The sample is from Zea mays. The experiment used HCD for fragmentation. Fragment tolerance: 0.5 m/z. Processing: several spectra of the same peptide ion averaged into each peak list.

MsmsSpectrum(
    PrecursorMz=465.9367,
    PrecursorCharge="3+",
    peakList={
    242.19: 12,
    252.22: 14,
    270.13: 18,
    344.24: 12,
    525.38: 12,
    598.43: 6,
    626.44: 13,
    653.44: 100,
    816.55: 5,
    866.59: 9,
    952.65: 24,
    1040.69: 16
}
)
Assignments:
  653.44 y5
  952.65 y8 +SLV
  626.44 b7-H2O
Proposed sequence: ALTASSLVELVHR 60% or another sequence or form 40%